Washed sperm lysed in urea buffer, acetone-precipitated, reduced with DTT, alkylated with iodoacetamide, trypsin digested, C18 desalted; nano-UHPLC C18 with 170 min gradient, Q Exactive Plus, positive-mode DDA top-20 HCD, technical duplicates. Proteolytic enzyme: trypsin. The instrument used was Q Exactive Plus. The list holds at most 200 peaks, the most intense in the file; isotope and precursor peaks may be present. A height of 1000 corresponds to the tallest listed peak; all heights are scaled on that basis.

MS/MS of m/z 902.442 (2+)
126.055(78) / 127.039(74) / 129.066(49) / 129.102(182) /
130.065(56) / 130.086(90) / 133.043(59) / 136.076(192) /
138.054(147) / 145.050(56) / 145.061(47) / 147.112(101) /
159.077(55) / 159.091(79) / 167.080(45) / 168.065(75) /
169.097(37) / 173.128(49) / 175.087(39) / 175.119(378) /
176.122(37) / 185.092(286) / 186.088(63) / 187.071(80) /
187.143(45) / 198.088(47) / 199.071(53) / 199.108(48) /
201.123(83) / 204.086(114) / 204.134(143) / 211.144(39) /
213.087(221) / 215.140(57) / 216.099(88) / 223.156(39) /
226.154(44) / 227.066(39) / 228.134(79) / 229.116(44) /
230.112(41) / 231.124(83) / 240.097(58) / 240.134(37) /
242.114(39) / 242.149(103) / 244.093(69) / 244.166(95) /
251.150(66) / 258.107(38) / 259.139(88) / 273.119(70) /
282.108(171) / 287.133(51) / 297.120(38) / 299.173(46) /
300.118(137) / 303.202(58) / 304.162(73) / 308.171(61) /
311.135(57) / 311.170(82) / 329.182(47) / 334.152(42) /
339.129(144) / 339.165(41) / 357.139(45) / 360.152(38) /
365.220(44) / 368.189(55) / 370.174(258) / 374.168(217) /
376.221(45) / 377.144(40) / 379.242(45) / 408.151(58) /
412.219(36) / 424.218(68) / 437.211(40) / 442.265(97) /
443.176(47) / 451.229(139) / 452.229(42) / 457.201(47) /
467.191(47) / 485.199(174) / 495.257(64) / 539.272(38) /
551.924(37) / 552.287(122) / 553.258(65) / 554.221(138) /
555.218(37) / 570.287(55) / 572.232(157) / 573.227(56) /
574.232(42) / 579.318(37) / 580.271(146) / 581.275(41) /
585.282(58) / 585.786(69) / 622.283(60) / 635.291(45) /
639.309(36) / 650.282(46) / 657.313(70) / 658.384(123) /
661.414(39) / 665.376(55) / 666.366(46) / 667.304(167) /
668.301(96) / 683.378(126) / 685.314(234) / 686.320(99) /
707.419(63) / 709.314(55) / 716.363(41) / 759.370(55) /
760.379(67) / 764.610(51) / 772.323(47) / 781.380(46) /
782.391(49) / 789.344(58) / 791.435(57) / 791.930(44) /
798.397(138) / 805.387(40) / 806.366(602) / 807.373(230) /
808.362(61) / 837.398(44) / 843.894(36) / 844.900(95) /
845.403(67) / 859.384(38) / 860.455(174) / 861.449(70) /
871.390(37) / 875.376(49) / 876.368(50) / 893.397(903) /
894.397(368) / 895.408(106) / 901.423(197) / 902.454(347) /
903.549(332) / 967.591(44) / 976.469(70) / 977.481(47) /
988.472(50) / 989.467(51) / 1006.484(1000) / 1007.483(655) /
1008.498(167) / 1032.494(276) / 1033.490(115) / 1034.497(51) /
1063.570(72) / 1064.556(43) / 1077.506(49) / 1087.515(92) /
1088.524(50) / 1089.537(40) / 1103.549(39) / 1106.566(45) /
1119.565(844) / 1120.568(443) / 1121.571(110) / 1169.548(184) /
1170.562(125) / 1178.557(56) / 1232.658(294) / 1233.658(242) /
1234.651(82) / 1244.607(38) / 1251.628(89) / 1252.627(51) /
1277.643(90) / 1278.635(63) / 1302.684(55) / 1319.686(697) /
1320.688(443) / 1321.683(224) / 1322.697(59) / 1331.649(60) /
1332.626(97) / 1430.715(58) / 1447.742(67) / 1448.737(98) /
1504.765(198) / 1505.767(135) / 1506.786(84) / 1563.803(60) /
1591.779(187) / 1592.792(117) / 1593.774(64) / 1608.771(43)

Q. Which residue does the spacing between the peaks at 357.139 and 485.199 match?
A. Gap: 128.060 | Match: glutamine (Q) | Residue mass: 128.059

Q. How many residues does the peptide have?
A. 16 amino acid residues.

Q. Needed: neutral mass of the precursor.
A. Taking the proton mass 1.00728 off the m/z and then multiplying by 2 gives 1802.869 Da.

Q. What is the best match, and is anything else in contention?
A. DPSGQSLILSPEEFER
Probability correct: 0.99

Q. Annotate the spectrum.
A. 145.061: internal SG; 173.128: internal SL-CO; 175.119: y1; 176.122: y1 M+1; 185.092: a2; 186.088: internal GQ; 198.088: internal QS-H2O; 201.123: internal SL; 213.087: b2; 216.099: internal QS; 242.114: internal PSG; 273.119: internal SGQ; 282.108: b3-H2O; 287.133: y2-NH3; 300.118: b3; 304.162: y2; 311.170: internal QSL-H2O; 329.182: internal QSL; 339.129: b4-H2O; 357.139: b4; 360.152: internal SGQS; 370.174: internal PSGQ; 442.265: internal QSLI; 443.176: internal SPEE; 451.229: y3; 452.229: y3 M+1; 457.201: a5; 467.191: b5-H2O; 485.199: b5; 554.221: b6-H2O; 570.287: internal PSGQSL; 572.232: b6; 580.271: y4; 581.275: y4 M+1; 667.304: b7-H2O; 668.301: b7-H2O M+1; 685.314: b7; 686.320: b7 M+1; 709.314: y5; 781.380: b8-NH3; 789.344: y6-NH3; 798.397: b8; 806.366: y6; 807.373: y6 M+1; 876.368: y7-NH3; 893.397: y7; 894.397: y7 M+1; 895.408: y7 M+2; 988.472: y8-H2O; 989.467: y8-NH3; 1006.484: y8; 1007.483: y8 M+1; 1119.565: y9; 1120.568: y9 M+1; 1121.571: y9 M+2; 1232.658: y10; 1233.658: y10 M+1; 1234.651: y10 M+2; 1319.686: y11; 1320.688: y11 M+1; 1321.683: y11 M+2; 1322.697: y11 M+3; 1430.715: y12-NH3; 1447.742: y12; 1448.737: y12 M+1; 1504.765: y13; 1505.767: y13 M+1; 1591.779: y14; 1592.792: y14 M+1